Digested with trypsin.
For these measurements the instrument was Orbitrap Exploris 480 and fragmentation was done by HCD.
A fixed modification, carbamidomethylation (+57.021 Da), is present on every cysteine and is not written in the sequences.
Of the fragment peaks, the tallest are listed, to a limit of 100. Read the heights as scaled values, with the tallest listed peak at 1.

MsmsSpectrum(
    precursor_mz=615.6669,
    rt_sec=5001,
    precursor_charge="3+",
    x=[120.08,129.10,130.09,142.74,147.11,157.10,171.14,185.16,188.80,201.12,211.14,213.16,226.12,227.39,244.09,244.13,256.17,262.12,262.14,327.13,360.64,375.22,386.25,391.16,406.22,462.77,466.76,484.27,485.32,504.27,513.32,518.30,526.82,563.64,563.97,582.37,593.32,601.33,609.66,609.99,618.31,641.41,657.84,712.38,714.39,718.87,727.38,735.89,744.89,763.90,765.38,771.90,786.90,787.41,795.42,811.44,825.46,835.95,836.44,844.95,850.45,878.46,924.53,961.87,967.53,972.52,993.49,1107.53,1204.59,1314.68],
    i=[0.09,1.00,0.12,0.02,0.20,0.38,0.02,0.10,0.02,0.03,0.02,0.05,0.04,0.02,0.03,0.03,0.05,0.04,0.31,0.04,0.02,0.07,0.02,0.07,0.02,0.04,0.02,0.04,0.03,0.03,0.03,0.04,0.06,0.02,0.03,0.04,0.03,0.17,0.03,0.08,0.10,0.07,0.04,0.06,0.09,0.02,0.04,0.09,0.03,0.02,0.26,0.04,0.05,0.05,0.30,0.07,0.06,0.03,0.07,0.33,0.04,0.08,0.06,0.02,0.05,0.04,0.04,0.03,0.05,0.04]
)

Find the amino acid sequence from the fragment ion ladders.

Precursor (3+) at m/z 615.6669: neutral mass 1843.979 Da.

y ladder from the C-terminus, baseline water + proton = 19.018:
y1 147.11: +128.09 = K
y2 262.14: +115.03 = D
y3 375.22: +113.08 = L/I
y4 504.27: +129.05 = E
y5 618.31: +114.04 = N
y6 765.38: +147.07 = F
y7 878.46: +113.08 = L/I
y8 993.49: +115.03 = D
y9 1107.53: +114.04 = N
y10 1204.59: +97.06 = P
Remainder from the last y ion to MH+: 640.40 = a gap of unknown composition

Take a proton (1.007) as the start and read the b series from the N-terminus:
b(n) 157.10: +156.09 = a gap that could be R, or G + V
b(n) 256.17: +99.07 = V
b(n) 513.32: +257.15 = a gap that could be E + K, or R + T
b(n) 641.41: +128.09 = K
b(n) 967.53: +326.12 = maybe Y + Y

Partial sequence: <156.09>V<257.15>KPNDLFNELDK. Leu and Ile weigh the same, so both are written L.

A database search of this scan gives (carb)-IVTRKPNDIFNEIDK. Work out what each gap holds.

156.09 = (carb)-I (calculated 156.090)
257.15 = TR (calculated 257.149)
Peptide mass: 1843.979 Da (calculated).

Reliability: strong, 90%
What each peak is: 147.11 y1, 262.14 y2, 375.22 y3, 504.27 y4, 618.31 y5, 765.38 y6, 878.46 y7, 993.49 y8, 1107.53 y9, 1204.59 y10, 744.89 y12²⁺, 795.42 y13²⁺, 844.95 y14²⁺, 563.64 y14³⁺, 157.10 b1, 256.17 b2, 513.32 b4, 641.41 b5, 967.53 b8, 484.27 b8²⁺, 735.89 b12²⁺, 130.09 y1-NH3, 244.13 y2-H2O, 1314.68 y11-H2O, 657.84 y11-H2O²⁺, 786.90 y13-NH3²⁺, 835.95 y14-H2O²⁺, 836.44 y14-NH3²⁺, 727.38 b12-NH3²⁺, 129.10 a1, 485.32 a4, 609.66 precursor-H2O³⁺, 609.99 precursor-NH3³⁺, 201.12 VT internal, 244.09 NE internal, 262.12 FN internal, 327.13 PND internal, 386.25 TRK internal, 391.16 FNE internal, 120.08 imm. F, 563.97 y14³⁺ iso1